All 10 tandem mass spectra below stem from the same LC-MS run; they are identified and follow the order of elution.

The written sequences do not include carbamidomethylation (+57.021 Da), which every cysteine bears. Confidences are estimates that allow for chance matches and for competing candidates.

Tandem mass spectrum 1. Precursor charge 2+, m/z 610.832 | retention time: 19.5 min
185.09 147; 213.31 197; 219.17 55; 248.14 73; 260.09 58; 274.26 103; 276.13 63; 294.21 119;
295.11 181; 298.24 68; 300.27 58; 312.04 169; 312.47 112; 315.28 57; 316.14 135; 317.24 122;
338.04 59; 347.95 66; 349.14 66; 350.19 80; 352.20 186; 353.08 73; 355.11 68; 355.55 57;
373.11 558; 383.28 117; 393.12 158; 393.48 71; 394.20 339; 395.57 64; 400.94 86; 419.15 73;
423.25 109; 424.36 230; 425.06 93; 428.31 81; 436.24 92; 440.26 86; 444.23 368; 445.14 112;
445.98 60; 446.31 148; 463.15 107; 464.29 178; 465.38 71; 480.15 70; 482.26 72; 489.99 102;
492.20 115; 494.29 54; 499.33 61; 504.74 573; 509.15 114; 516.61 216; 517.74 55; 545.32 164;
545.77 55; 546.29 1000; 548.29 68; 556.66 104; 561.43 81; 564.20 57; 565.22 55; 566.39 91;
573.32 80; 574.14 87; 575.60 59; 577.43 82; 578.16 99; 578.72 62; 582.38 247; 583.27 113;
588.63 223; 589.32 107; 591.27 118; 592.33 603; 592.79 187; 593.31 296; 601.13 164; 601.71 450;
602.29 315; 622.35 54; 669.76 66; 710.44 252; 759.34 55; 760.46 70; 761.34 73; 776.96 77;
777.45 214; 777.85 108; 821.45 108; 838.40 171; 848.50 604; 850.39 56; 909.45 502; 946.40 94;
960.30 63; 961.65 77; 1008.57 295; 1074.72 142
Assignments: 276.13 is y2+ +EK | 373.11 is y3+ +P | 444.23 is y4+ +A | 573.32 is y5+ +E | 710.44 is y6+ +H | 838.40 is y7+ +Q | 909.45 is y8+ +A | 1008.57 is y9+ +V | 504.74 is y9++ | 561.43 is y10++ +I | 213.31 is b2+ +VI | 383.28 is b4+ +VA | 777.45 is b7+ +QHE | 848.50 is b8+ +A | 294.21 is b3-H2O+ | 494.29 is b5-NH3+ | 759.34 is b7-H2O+ | 760.46 is b7-NH3+ | 185.09 is a2+ | 601.71 is precursor-H2O++ | 445.14 is y4+ 13C
Rank 1: VIVAQHEAPEK, probability 0.99
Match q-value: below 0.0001

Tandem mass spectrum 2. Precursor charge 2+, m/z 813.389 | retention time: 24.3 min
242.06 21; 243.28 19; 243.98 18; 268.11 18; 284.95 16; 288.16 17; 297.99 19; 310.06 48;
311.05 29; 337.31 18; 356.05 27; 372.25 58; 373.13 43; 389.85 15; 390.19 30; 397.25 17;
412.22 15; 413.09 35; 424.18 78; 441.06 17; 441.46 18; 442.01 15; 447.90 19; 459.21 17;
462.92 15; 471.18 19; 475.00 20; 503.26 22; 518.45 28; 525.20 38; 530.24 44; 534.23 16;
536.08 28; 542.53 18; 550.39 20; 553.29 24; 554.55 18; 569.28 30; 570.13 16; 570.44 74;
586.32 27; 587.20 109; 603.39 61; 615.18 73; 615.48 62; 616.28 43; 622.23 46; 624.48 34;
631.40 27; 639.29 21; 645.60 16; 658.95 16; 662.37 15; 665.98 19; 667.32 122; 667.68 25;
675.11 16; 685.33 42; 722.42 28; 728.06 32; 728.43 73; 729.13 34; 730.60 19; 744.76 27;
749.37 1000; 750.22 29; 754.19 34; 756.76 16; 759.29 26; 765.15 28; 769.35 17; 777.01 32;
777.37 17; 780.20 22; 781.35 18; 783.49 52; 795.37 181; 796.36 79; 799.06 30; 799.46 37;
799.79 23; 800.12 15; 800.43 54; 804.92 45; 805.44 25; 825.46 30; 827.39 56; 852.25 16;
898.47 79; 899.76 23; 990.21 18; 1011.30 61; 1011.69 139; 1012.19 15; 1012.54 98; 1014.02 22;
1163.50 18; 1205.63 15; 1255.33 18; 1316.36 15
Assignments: 310.06 is y2+ +YK | 631.40 is y5+ +PSH | 728.43 is y6+ +P | 1011.69 is y9+ +PDA | 615.48 is b5+ | 827.39 is b7+ +PD | 898.47 is b8+ +A | 587.20 is a5+
Rank 1: IKEEDPDAPPSHYK, probability 0.90
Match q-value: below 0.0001

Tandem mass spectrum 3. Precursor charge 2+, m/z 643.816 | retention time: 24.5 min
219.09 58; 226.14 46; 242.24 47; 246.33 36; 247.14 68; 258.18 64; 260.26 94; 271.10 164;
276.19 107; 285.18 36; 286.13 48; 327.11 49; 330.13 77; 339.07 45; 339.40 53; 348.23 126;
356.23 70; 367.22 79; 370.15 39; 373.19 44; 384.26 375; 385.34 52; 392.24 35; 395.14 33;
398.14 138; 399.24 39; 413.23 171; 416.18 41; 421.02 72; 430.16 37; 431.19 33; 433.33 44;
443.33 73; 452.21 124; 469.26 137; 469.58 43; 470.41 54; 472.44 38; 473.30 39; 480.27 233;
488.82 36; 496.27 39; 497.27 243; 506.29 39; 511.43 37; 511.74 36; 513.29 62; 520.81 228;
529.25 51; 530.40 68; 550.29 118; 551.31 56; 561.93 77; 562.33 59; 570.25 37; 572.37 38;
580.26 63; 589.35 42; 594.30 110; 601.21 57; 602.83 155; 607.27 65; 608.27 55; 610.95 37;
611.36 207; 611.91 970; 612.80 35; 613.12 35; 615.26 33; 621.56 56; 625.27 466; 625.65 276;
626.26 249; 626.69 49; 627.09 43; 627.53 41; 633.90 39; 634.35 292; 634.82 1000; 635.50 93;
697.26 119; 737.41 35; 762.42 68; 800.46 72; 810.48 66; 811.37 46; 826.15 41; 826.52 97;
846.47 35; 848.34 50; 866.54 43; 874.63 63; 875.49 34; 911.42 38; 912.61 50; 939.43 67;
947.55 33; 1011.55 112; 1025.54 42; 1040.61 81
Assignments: 276.19 is y2+ +TR | 413.23 is y3+ +H | 550.29 is y4+ +H | 697.26 is y5+ +M[Oxidation] | 826.52 is y6+ +E | 939.43 is y7+ +I | 1040.61 is y8+ +T | 520.81 is y8++ | 594.30 is y9++ +F | 247.14 is b2+ +VF | 348.23 is b3+ +T | 737.41 is b6+ +IEM[Oxidation] | 1011.55 is b8+ +HH | 258.18 is y2-H2O+ | 330.13 is b3-H2O+ | 443.33 is b4-H2O+ | 572.37 is b5-H2O+ | 219.09 is a2+ | 433.33 is a4+ | 634.82 is precursor-H2O++ | 551.31 is y4+ 13C
Rank 1: VFTIEM[Oxidation]HHTR, probability 0.99
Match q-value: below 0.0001

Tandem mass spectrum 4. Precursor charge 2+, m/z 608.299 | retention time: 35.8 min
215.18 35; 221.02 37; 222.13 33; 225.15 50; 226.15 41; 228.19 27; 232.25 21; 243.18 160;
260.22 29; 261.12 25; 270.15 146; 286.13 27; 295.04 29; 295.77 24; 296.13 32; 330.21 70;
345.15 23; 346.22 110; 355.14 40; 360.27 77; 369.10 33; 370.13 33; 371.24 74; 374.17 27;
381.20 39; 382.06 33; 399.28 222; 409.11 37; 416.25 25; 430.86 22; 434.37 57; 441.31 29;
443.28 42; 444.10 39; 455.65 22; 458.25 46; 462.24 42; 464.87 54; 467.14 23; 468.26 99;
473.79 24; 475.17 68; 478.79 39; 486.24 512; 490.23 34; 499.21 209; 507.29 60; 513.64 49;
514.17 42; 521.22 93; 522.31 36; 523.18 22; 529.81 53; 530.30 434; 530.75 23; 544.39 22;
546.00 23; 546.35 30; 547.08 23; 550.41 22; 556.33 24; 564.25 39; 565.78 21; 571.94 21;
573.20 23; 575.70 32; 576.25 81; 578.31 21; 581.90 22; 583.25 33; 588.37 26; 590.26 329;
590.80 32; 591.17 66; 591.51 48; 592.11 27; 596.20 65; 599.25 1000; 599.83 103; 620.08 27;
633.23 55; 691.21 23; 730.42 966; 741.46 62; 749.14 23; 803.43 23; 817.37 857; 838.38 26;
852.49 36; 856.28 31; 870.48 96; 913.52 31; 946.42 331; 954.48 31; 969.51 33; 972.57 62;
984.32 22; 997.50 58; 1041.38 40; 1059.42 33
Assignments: 346.22 is y3+ +GNR | 475.17 is y4+ +E | 546.35 is y5+ +A | 633.23 is y6+ +S | 730.42 is y7+ +P | 817.37 is y8+ +S | 946.42 is y9+ +E | 530.30 is y10++ +L | 270.15 is b3+ +GVL | 399.28 is b4+ +E | 486.24 is b5+ +S | 583.25 is b6+ +P | 741.46 is b8+ +SA | 870.48 is b9+ +E | 381.20 is b4-H2O+ | 468.26 is b5-H2O+ | 852.49 is b9-H2O+ | 371.24 is a4+ | 599.25 is precursor-H2O++
Rank 1: GVLESPSAEGNR, probability 0.99
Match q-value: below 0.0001

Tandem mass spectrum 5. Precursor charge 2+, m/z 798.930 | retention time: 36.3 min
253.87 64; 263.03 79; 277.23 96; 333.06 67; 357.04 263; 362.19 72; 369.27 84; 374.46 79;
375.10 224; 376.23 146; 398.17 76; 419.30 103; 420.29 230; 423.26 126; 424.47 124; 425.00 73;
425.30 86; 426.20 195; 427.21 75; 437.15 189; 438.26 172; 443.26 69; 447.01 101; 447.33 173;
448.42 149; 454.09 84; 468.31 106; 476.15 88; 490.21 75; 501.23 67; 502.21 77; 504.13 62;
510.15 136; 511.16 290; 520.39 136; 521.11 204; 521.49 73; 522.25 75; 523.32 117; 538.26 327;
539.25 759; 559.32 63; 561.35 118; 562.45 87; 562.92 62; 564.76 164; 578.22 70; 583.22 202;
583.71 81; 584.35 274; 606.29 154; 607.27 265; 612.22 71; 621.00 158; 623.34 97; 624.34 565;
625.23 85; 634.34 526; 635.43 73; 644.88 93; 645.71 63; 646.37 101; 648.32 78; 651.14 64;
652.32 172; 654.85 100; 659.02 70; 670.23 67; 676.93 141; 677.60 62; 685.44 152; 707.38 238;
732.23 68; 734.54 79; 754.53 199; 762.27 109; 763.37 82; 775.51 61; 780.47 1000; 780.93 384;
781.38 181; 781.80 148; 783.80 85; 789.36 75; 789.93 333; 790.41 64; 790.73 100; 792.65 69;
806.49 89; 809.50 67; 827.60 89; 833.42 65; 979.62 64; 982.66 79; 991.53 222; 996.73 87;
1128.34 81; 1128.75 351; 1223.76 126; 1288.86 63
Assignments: 991.53 is y10+ | 1128.75 is y11+ +H | 564.76 is y11++ | 606.29 is b5+ | 979.62 is b9+ | 1223.76 is b11+ +ED | 578.22 is a5+ | 789.93 is precursor-H2O++
Rank 1: LLEIHGTSKEDVGAK, probability 0.90
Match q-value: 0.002

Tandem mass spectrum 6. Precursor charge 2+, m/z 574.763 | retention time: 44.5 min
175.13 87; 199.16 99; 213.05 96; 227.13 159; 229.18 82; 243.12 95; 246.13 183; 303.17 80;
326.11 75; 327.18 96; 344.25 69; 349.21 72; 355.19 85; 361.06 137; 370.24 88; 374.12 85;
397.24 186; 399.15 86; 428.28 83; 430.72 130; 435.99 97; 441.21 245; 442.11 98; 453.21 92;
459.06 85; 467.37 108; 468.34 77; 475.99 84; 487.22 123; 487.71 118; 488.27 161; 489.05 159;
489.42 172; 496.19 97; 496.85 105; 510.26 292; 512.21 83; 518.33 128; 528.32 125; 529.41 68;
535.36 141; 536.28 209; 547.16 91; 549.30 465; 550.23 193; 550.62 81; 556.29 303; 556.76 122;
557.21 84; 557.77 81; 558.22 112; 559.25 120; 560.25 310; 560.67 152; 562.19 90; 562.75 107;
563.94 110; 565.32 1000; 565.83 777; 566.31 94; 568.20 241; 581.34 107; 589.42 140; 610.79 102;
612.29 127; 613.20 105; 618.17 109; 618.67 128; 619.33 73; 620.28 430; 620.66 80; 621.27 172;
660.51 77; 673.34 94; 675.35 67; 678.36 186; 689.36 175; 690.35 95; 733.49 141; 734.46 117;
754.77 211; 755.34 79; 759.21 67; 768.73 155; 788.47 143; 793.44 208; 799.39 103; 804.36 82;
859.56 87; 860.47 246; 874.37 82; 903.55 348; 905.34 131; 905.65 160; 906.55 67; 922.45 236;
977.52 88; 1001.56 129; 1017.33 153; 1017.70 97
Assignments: 374.12 is y3+ +VQK | 489.42 is y4+ +D | 560.25 is y5+ +A | 673.34 is y6+ +L | 788.47 is y7+ +D | 903.55 is y8+ +D | 1017.33 is y9+ +N | 246.13 is b2+ +MN | 361.06 is b3+ +D | 475.99 is b4+ +D | 660.51 is b6+ +LA | 874.37 is b8+ +DV | 229.18 is b2-NH3+ | 344.25 is b3-NH3+ | 459.06 is b4-NH3+ | 565.32 is precursor-H2O++
Rank 1: MNDDLADVQK, probability 0.99
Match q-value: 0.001

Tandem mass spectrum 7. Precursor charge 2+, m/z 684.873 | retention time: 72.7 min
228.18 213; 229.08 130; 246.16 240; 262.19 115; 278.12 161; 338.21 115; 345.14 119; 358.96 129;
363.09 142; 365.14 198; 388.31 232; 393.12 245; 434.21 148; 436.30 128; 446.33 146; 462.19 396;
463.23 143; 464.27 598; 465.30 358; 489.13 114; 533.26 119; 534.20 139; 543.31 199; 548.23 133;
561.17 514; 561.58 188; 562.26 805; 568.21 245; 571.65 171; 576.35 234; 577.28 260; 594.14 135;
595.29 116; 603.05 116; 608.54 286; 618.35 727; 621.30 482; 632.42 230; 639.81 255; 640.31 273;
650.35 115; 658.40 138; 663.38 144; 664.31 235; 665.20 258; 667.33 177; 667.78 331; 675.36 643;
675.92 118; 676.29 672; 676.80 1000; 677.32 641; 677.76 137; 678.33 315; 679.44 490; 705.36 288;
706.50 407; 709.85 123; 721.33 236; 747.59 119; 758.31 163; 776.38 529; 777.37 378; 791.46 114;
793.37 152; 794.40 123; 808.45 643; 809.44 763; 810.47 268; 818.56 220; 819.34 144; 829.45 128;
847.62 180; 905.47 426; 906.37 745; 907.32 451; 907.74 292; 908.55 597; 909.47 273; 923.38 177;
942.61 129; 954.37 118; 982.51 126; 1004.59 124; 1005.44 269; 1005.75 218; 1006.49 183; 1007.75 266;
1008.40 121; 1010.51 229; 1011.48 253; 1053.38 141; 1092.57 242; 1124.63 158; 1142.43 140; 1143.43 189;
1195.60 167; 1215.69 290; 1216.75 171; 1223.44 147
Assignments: 246.16 is y2+ +AR | 388.31 is y4+ +AA | 489.13 is y5+ +T | 576.35 is y6+ +S | 705.36 is y7+ +E | 818.56 is y8+ +L | 905.47 is y9+ +S | 1004.59 is y10+ +V | 365.14 is b4+ | 464.27 is b5+ +V | 664.31 is b7+ +SL | 793.37 is b8+ +E | 228.18 is y2-H2O+ | 446.33 is b5-H2O+ | 533.26 is b6-H2O+ | 436.30 is a5+ | 676.29 is precursor-H2O++
Rank 1: GPPLVSLESTAAAR, probability 0.90
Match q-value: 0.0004

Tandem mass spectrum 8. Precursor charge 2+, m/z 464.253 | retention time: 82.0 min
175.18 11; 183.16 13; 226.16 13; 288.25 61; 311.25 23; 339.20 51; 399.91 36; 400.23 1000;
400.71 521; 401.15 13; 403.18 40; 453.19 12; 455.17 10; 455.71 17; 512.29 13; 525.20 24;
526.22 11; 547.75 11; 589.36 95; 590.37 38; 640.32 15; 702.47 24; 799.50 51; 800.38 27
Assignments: 175.18 is y1+ +R | 288.25 is y2+ +L | 403.18 is y3+ +D | 589.36 is y4+ +W | 702.47 is y5+ +I | 799.50 is y6+ +P | 400.23 is y6++ | 226.16 is b3+ +GAP | 339.20 is b4+ +I | 525.20 is b5+ +W | 640.32 is b6+ +D | 311.25 is a4+ | 526.22 is b5+ 13C | 590.37 is y4+ 13C | 800.38 is y6+ 13C
Rank 1: GAPIWDLR, probability 0.99
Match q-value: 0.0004

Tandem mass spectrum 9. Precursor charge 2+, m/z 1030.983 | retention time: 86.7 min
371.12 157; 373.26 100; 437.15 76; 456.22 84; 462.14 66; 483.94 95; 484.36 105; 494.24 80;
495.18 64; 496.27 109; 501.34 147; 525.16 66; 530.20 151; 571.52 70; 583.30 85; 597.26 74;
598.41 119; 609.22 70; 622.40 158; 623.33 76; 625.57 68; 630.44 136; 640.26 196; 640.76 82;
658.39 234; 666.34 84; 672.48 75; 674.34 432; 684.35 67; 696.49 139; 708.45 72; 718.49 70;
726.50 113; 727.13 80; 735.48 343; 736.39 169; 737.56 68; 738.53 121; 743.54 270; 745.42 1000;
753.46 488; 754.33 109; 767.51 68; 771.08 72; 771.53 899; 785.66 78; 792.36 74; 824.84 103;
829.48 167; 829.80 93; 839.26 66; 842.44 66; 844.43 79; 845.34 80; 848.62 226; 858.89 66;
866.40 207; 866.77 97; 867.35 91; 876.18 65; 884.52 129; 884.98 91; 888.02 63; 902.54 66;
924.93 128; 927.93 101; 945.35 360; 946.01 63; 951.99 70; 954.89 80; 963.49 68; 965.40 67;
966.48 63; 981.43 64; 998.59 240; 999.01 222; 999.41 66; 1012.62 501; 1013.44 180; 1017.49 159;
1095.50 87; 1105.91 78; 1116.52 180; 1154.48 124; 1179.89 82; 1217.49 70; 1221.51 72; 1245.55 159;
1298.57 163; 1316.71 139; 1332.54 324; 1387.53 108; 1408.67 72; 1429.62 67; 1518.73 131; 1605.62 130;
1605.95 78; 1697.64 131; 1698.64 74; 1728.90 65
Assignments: 462.14 is y4+ | 674.34 is y6+ +PD | 745.42 is y7+ +A | 844.43 is y8+ +V | 945.35 is y9+ +T | 1245.55 is y13+ | 1332.54 is y14+ +S | 1518.73 is y15+ +W | 1605.62 is y16+ +S | 981.43 is y19++ +PCV | 456.22 is b4+ | 1017.49 is b10+ | 1116.52 is b11+ +V | 1217.49 is b12+ +T | 1316.71 is b13+ +V | 1387.53 is b14+ +A | 1728.90 is b17+ +PDE | 525.16 is b5-H2O+ | 1298.57 is b13-H2O+ | 845.34 is a8+
Rank 1: VPCVSWSGSGVTVAPDETGR, probability 0.99
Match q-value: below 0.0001

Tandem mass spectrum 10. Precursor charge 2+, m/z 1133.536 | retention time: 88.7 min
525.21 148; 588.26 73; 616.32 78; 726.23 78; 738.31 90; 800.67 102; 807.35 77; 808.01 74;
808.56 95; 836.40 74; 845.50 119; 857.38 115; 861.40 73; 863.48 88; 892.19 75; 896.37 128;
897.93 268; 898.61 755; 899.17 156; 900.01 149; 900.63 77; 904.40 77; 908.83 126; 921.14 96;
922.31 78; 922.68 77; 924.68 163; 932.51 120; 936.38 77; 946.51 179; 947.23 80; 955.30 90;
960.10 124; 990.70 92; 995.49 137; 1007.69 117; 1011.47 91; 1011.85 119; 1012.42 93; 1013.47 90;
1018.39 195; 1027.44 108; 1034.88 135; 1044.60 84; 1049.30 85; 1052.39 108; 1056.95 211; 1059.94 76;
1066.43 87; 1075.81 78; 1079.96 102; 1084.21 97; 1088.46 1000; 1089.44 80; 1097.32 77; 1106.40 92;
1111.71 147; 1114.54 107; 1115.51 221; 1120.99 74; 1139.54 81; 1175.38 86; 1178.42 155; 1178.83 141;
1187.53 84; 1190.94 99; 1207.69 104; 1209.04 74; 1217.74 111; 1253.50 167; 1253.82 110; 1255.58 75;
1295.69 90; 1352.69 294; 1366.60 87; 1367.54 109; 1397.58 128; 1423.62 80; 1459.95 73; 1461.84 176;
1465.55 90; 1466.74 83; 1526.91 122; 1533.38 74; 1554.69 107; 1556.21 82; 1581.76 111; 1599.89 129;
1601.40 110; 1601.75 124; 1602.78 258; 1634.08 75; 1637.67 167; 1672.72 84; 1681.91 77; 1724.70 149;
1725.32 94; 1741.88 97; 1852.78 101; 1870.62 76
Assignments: 1011.47 is y11+ | 1139.54 is y12+ +Q | 1253.50 is y13+ +N | 1465.55 is y15+ +IV | 1637.67 is y17+ +GD | 1724.70 is y18+ +S | 1852.78 is y19+ +Q | 1013.47 is b10+ | 1255.58 is b12+ +NQ | 1741.88 is b18+ | 995.49 is b10-H2O+ | 1554.69 is b16-NH3+ | 525.21 is y5+ or b5-NH3+ | 896.37 is y10+ or b9-H2O+ | 1352.69 is y14+ or b13-H2O+ | 1466.74 is y15+ 13C
Rank 1: GGWIQSGDIVNQDGSGGISAYGK, probability 0.90
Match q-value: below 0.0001

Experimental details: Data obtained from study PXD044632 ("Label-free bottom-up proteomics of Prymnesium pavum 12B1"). The sample comes from Prymnesium parvum. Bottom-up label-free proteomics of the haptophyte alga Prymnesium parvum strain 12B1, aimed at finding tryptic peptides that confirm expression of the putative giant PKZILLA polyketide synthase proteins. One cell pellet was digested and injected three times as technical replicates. The sample: strain: 12B1; material: lyophilized cell pellet; extract: tryptic peptides (urea/SDS lysate). Enzyme used for proteolysis: trypsin. Fragmentation was carried out by CID, with Orbitrap Fusion as the instrument. Fragment masses are of low resolution, good to about 0.5 m/z.